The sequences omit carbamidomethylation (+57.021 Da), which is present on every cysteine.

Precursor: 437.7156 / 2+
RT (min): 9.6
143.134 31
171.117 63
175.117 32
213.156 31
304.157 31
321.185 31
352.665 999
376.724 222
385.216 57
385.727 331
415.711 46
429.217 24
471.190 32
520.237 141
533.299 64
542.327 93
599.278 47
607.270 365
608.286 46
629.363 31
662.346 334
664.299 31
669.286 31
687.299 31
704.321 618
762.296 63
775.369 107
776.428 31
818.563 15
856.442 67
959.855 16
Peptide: VAPSSEER
Reliability: 99%
Runners-up: none close
PTMs: none; Monoisotopic mass: 873.4192 Da; Explained intensity: 59%; Bond coverage: 6 of 7; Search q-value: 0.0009; Precursor neutral mass: 873.417 Da; Order not fixed by the main ion series: S5-E6
What each peak is: 171.117 -> b2, 175.117 -> y1, 304.157 -> y2, 352.665 -> y6++, 429.217 -> precursor-NH3++, 520.237 -> y4, 607.270 -> y5, 687.299 -> y6-NH3, 704.321 -> y6, 775.369 -> y7

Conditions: Protease used: trypsin.